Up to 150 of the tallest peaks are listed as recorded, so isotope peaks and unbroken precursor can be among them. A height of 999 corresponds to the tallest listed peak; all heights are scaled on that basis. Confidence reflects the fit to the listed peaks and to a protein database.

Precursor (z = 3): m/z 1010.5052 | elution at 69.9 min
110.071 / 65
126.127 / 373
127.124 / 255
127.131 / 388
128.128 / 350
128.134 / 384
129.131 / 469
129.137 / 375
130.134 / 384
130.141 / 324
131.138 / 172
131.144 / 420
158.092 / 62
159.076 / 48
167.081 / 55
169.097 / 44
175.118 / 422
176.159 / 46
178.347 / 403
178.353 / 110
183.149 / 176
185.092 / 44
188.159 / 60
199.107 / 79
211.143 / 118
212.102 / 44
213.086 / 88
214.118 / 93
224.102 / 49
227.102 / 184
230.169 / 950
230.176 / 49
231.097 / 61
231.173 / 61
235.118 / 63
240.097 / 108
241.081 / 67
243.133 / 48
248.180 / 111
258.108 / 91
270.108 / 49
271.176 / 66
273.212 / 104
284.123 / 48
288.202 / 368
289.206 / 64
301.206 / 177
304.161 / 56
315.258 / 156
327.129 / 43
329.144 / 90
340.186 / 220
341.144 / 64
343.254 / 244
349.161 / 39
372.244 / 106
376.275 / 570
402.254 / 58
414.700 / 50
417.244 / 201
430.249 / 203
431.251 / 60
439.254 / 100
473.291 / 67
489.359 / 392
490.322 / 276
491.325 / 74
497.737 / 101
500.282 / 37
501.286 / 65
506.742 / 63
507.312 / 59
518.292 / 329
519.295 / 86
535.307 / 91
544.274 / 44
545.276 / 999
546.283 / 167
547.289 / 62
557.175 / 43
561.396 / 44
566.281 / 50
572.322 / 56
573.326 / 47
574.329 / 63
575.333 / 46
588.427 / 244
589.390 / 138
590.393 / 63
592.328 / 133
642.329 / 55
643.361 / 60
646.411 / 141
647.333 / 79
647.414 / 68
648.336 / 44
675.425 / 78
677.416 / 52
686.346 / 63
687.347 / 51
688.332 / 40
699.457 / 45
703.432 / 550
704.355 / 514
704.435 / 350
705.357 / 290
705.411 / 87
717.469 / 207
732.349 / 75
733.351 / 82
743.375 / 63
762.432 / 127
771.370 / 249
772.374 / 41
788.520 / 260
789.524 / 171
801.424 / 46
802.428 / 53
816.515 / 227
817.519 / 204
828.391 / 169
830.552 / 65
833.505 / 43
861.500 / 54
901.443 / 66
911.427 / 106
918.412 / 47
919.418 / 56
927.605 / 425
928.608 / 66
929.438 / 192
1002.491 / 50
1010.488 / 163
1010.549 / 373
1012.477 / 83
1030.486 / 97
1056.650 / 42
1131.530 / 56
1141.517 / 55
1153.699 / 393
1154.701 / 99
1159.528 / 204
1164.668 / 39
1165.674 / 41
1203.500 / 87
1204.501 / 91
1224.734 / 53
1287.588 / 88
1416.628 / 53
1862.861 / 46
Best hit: [+229.1629]-AEDPEGTTEQETGGSSAPEPLEVIK[+229.1629]
Confidence in the match: near certain, 99%
Alternative assignments: nothing close
Monoisotopic mass: 3028.5130 Da; Error: -6.3 ppm; Matched intensity: 51%; Observed mass: 3028.494 Da; Order not fixed by the main ion series: T12-S16
Matched peaks: 126.127 tag reporter, 127.124 tag reporter, 127.131 tag reporter, 128.128 tag reporter, 128.134 tag reporter, 129.131 tag reporter, 129.137 tag reporter, 130.134 tag reporter, 130.141 tag reporter, 131.138 tag reporter, 131.144 tag reporter, 230.169 cleaved tag, 231.173 cleaved tag iso1, 273.212 a1, 284.123 internal PEG, 301.206 b1, 340.186 internal EPL, 376.275 y1, 402.254 a2, 430.249 b2, 431.251 b2 iso1, 439.254 internal PLEV, 489.359 y2, 545.276 b3, 546.283 b3 iso1, 547.289 b3 iso2, 566.281 internal PEPLE, 588.427 y3, 642.329 b4, 699.457 y4-H2O, 717.469 y4, 743.375 a5, 771.370 b5, 772.374 b5 iso1, 828.391 b6, 830.552 y5, 901.443 a7, 911.427 b7-H2O, 927.605 y6, 928.608 y6 iso1, 929.438 b7, 1002.491 a8, 1012.477 b8-H2O, 1030.486 b8, 1056.650 y7, 1131.530 a9, 1141.517 b9-H2O, 1153.699 y8, 1154.701 y8 iso1, 1159.528 b9, 1224.734 y9, 1287.588 b10, 1416.628 b11

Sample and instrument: The study's record names Homo sapiens and Mus musculus. The sample: material: patient-derived xenograft tumor; clinical group: ER-positive breast cancer; fraction: 05. The sample was digested using trypsin. Mass spectrometer: LTQ Orbitrap. Fragmentation method: HCD.